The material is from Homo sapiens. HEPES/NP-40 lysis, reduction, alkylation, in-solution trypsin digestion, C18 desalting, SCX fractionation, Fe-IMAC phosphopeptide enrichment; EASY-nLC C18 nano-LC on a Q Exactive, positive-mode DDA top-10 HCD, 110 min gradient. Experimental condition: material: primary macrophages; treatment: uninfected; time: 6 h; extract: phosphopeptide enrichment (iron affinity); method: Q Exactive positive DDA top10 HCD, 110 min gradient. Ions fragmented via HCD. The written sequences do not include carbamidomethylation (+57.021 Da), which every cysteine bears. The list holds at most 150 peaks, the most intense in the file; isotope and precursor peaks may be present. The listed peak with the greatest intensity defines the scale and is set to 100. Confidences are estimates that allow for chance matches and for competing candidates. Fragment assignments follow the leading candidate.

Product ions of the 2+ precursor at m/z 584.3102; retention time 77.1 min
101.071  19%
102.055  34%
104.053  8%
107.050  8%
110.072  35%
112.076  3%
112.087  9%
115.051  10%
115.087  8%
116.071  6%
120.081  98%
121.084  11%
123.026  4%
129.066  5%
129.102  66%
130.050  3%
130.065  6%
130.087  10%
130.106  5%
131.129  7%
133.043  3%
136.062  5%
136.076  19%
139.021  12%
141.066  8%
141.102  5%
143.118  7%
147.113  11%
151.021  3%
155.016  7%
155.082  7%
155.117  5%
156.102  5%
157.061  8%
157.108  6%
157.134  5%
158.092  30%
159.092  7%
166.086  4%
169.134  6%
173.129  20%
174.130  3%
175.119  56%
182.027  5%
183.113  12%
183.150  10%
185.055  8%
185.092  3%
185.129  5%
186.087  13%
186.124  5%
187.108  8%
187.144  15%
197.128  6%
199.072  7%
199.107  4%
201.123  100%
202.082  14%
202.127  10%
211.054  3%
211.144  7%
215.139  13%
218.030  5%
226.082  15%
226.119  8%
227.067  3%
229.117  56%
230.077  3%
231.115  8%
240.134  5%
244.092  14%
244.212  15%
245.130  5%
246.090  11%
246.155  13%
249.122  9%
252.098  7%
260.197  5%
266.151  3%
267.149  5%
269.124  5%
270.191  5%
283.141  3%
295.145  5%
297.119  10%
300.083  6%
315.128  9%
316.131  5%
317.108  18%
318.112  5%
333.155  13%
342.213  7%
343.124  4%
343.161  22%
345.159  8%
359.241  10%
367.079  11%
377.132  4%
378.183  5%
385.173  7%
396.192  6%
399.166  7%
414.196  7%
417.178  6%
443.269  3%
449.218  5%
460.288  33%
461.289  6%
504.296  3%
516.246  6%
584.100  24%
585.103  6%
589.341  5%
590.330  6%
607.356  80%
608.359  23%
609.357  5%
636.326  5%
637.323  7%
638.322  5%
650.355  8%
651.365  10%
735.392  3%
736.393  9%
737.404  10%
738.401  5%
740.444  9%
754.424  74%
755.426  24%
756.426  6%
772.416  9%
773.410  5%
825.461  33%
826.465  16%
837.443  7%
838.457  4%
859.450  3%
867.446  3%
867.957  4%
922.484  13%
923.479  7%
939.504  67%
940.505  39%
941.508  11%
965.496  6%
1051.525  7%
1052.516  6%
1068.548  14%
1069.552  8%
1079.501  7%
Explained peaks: 175.12 y1, 246.16 y2, 359.24 y3, 460.29 y4, 607.36 y5, 754.42 y6, 825.46 y7, 939.50 y8, 1068.55 y9, 229.12 b2, 343.16 b3, 414.20 b4, 157.11 y1-H2O, 158.09 y1-NH3, 342.21 y3-NH3, 589.34 y5-H2O, 590.33 y5-NH3, 737.40 y6-NH3, 1051.53 y9-NH3, 201.12 a2, 157.13 internal-LA-CO, 185.13 internal-LA, 186.09 internal-NA, 187.14 internal-TL-CO, 197.13 internal-TL-H2O, 215.14 internal-TL, 226.08 internal-EN-H2O, 231.12 internal-FT-H2O, 244.09 internal-EN, 249.12 internal-FT, 267.15 internal-FF-CO, 295.15 internal-FF, 297.12 internal-ENA-H2O, 315.13 internal-ENA, 333.16 internal-NAF, 378.18 internal-FFT-H2O, 396.19 internal-FFT, 102.06 imm E, 112.09 imm R-NH3, 120.08 imm F, 121.08 imm F isotope, 202.13 a2 isotope, 461.29 y4 isotope, 608.36 y5 isotope, 609.36 y5 2nd isotope, 738.40 y6-NH3 isotope, 755.43 y6 isotope, 756.43 y6 2nd isotope, 826.47 y7 isotope, 940.51 y8 isotope, 941.51 y8 2nd isotope, 1069.55 y9 isotope
Ranked matches:
- VENAFFTLAR	firm, 99%
Mods: none; Elemental formula: C54H82N14O15; Calculated mass: 1166.6084 Da; Explained intensity: 59%; Species: Homo sapiens; Order taken from the database: none